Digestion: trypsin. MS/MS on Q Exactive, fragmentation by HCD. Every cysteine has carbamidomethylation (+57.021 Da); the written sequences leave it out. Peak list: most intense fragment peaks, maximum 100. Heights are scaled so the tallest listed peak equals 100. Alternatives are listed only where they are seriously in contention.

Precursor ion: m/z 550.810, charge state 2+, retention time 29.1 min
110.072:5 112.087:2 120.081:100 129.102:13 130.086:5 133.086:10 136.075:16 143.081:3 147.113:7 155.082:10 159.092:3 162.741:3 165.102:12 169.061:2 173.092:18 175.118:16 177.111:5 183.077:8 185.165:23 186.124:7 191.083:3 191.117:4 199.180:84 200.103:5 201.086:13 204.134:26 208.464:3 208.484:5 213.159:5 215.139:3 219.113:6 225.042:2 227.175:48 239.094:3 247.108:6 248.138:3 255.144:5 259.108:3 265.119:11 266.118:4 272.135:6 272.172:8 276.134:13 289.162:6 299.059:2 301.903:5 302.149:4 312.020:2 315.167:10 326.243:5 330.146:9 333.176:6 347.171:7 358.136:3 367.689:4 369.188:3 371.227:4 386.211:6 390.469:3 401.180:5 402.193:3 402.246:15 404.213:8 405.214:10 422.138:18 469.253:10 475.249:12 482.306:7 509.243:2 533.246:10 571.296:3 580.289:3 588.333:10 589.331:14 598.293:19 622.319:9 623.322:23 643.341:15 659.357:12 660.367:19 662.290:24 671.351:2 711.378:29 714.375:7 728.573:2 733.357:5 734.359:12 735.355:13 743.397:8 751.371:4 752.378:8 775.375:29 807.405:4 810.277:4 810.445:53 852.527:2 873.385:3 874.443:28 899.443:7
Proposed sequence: LIVIEM[Oxidation]NPR
Confidence: 99%
Mods: oxidation on M6
Molecular formula: C48H85N13O14S
Calculated mass: 1099.6060 Da
Matched intensity: 35%
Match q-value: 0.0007
Measured neutral mass: 1099.605 Da
Residues whose order the peaks leave open: none
Identified fragments:
112.087 → immonium R-NH3
175.118 → y(1)
199.180 → a(2)
227.175 → b(2)
255.144 → y(2)-NH3
272.172 → y(2)
326.243 → b(3)
369.188 → y(3)-NH3
386.211 → y(3)
469.253 → y(4)-CH4SO
533.246 → y(4)
598.293 → y(5)-CH4SO
662.290 → y(5)
711.378 → y(6)-CH4SO
775.375 → y(6)
810.445 → y(7)-CH4SO
874.443 → y(7)